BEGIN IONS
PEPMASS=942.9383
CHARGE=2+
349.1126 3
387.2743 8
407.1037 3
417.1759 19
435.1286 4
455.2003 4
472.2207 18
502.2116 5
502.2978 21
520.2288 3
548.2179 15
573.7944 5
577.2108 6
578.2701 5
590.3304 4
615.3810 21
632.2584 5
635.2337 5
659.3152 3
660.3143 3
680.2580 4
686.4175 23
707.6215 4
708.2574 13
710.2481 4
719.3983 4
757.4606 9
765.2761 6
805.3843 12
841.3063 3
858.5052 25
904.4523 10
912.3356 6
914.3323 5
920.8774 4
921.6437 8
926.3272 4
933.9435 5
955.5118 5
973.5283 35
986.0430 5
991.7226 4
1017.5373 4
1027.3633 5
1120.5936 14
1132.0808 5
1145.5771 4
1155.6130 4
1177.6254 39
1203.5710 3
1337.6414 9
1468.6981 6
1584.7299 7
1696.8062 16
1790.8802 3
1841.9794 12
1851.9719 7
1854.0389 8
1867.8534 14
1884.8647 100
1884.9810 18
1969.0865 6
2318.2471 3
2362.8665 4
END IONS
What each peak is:
- 387.2743: y(3) +VIR
- 502.2978: y(4) +D
- 615.3810: y(5) +L
- 686.4175: y(6) +A
- 757.4606: y(7) +A
- 858.5052: y(8) +T
- 973.5283: y(9) +D
- 1120.5936: y(10) +F
- 1177.6254: y(11) +G
- 1337.6414: y(12) +C(+57.02)
- 1468.6981: y(13) +M
- 1696.8062: y(15) +LD
- 417.1759: b(4)
- 548.2179: b(5) +M
- 708.2574: b(6) +C(+57.02)
- 765.2761: b(7) +G
- 912.3356: b(8) +F
- 1027.3633: b(9) +D
- 955.5118: y(9)-18
- 660.3143: y(12)-18^2+
- 520.2288: a(5)
- 680.2580: a(6)
- 933.9435: precursor-18^2+
- 1884.8647: precursor
- 407.1037: int. DMC(+57.02)
Rank 1: GMLDMC(+57.02)GFDTAALDVIR [confident, 99%]
Formula: C79H129N21O26S3 | Matched intensity: 64% | Bonds covered: 12 of 16 | Source protein: RNA-binding protein Ro60 (RO60, O08848) | Location: 515-531 | Precursor neutral mass: 1883.862 Da | Order not fixed by the main ion series: G1-M2, L3-D4, V15-R17

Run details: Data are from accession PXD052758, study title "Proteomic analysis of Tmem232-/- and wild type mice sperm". In terms of species, the sample is from Mus musculus. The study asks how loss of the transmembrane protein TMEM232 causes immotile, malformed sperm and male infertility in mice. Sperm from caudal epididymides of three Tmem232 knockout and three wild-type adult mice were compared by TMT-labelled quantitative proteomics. Recorded for this sample: material: sperm from caudal epididymis; time: 8 weeks old; multiplexed genotypes: Tmem232 knockout and wild type. Protease for the digest: trypsin. Data acquired on timsTOF Pro. Peaks come from MaxQuant's processed lists, in which most multiply charged fragments are given as 1+.